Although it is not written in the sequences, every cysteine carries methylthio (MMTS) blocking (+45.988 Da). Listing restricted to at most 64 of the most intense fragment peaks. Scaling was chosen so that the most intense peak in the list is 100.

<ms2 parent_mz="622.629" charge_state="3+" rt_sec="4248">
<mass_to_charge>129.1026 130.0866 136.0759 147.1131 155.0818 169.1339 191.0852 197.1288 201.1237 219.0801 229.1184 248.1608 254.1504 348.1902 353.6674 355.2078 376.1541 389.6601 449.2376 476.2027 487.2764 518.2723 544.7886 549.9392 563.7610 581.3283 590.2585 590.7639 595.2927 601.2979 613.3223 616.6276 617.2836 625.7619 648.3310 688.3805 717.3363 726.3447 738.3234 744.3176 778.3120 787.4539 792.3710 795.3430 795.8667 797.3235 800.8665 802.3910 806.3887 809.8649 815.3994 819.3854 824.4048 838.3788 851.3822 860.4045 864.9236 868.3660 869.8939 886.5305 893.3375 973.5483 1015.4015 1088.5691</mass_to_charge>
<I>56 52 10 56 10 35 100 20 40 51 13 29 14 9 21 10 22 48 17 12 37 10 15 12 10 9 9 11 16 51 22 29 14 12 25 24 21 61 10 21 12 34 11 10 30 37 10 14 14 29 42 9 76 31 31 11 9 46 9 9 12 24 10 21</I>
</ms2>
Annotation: [(129.10, "y(1)-H2O+"), (130.09, "y(1)-NH3+"), (147.11, "y(1)+"), (155.08, "b(2)-CH4SO+"), (169.13, "internal PV-CO"), (191.09, "a(2)+"), (197.13, "internal PV"), (201.12, "internal SL"), (219.08, "b(2)+"), (248.16, "y(2)+"), (487.28, "y(9)++"), (544.79, "y(10)++"), (549.94, "y(15)+++"), (601.30, "prec-CH4SO+++"), (616.63, "prec-H2O+++"), (625.76, "b(11)++"), (717.34, "y(13)-H2O++"), (726.34, "y(13)++"), (744.32, "b(14)-H2O++"), (778.31, "b(7)+"), (800.87, "b(15)-H2O++"), (809.86, "b(15)++"), (815.40, "y(15)-H2O++"), (824.40, "y(15)++"), (851.38, "b(16)-H2O++"), (893.34, "b(8)+"), (973.55, "y(9)+"), (1088.57, "y(10)+")]
Proposed peptide: M(+15.99)APVPLDDSNRPASLTK and a calcium ion in place of two protons (+37.947 Da), position not fixed by the fragments (prob. 40%)
Measured neutral mass: 1864.865 Da

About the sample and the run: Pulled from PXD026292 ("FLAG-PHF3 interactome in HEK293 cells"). The sample was sourced from Homo sapiens. The proteins underwent trypsin digestion. Tandem mass spectra were obtained on Q Exactive by means of HCD fragmentation.